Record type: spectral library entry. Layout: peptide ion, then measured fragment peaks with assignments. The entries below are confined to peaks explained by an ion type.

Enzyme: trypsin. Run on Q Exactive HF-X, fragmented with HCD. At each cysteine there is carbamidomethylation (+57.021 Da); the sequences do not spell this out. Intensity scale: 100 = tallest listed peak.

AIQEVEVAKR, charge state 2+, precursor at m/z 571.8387
101.073 30 imm(Q)
102.056 11 imm(E)
157.136 100 a(2)
175.121 33 y(1)
185.131 30 b(2)
258.112 23 int(QE)
303.218 9 y(2)
313.192 24 b(3)
374.255 21 y(3)
442.237 17 b(4)
470.771 74 y(8)-H2O++
471.265 89 y(8)-NH3++
473.325 22 y(4)
479.776 38 y(8)++
602.369 43 y(5)
701.441 49 y(6)
830.487 68 y(7)
941.523 18 y(8)-NH3
958.550 65 y(8)
Est. probability: 0.99

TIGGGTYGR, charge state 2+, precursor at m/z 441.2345
136.077 1 imm(Y)
175.122 2 y(1)
187.147 100 a(2)
215.142 12 b(2)
378.180 1 y(3)-NH3
395.210 1 y(3)
553.282 2 y(5)
610.302 5 y(6)
649.315 2 y(7)-H2O
650.300 3 y(7)-NH3
667.324 87 y(7)
780.410 1 y(8)
Est. probability: 0.99

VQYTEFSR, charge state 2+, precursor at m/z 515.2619
101.073 3 imm(Q)
120.083 4 imm(F)
136.078 17 imm(Y)
158.094 3 y(1)-NH3
175.121 22 y(1)
200.142 5 a(2)
211.111 25 b(2)-NH3
228.137 42 b(2)
231.100 3 int(TE)
237.125 3 int(YT-CO)
245.127 3 y(2)-NH3
247.111 5 int(YT-H2O)
262.155 5 y(2)
265.120 3 int(YT)
391.203 3 b(3)
392.200 3 y(3)-NH3
409.224 14 y(3)
456.720 17 y(7)-H2O++
538.269 9 y(4)
639.318 30 y(5)
784.371 6 y(6)-H2O
802.383 100 y(6)
913.417 14 y(7)-NH3
930.443 9 y(7)
Est. probability: 0.99

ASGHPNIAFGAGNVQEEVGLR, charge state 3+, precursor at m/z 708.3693
120.083 68 imm(F)
175.121 23 y(1)
216.101 12 b(3)
345.229 37 y(3)
353.162 17 b(4)
406.722 17 y(7)-H2O++
444.298 20 y(4)
476.742 19 b(10)++
477.245 21 b(10)++ isotope
512.257 10 b(11)++
573.343 29 y(5)
597.797 15 b(13)++
647.329 27 b(14)++
677.347 22 b(7)
702.386 68 y(6)
748.381 36 b(8)
812.437 14 y(7)-H2O
813.424 23 y(7)-NH3
830.448 100 y(7)
895.452 27 b(9)
929.516 22 y(8)
952.474 22 b(10)
1023.511 20 b(11)
1043.553 13 y(9)
1080.543 21 b(12)
1100.583 19 y(10)
1194.591 19 b(13)
Est. probability: 0.99